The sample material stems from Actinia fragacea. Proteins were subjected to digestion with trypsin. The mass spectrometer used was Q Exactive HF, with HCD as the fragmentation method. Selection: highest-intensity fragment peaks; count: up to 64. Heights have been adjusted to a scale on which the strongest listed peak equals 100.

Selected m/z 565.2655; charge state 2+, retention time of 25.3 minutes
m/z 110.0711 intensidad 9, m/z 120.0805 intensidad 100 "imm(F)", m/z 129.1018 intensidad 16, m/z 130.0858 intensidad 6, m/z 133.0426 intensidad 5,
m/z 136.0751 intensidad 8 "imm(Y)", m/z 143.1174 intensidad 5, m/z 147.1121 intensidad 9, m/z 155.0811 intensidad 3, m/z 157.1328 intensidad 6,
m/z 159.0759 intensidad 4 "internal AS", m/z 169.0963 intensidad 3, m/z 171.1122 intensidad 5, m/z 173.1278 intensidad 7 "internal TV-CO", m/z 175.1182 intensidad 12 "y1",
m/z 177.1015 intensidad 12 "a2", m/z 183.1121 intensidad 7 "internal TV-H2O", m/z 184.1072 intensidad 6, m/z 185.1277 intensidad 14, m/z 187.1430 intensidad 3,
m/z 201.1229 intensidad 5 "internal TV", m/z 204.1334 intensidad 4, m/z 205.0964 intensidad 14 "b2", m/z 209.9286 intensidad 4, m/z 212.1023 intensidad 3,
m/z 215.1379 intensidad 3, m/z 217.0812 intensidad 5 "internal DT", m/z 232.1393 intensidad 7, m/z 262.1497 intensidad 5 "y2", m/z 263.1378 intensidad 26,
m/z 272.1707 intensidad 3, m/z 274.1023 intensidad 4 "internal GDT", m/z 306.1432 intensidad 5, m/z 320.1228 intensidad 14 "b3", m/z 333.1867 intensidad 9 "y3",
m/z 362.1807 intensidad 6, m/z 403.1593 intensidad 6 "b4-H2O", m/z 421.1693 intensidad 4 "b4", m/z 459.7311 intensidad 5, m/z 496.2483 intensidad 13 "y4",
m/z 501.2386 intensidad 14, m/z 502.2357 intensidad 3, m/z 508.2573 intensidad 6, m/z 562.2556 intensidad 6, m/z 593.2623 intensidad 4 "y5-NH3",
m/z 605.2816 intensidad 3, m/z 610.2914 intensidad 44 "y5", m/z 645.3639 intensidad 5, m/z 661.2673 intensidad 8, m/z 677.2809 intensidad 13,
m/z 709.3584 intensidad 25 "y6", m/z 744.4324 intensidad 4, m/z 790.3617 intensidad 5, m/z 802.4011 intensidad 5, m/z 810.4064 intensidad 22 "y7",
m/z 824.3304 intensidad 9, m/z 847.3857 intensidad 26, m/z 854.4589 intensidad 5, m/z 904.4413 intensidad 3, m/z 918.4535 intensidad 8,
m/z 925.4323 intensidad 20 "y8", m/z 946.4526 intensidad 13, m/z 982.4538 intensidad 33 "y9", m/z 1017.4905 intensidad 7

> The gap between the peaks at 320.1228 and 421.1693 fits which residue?
Here the gap is 101.0465, a match for threonine (T) with its residue mass of 101.0477.

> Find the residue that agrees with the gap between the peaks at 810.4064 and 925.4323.
A gap of 115.0259 fits aspartate (D), residue mass 115.0269.

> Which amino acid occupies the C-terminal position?
Arginine, symbol R.

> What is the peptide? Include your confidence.
FGDTVNYASR (confidence 99%)

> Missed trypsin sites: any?
No missed cleavages.

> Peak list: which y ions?
y1, y2, y3, y4, y5, y6, y7, y8 and y9.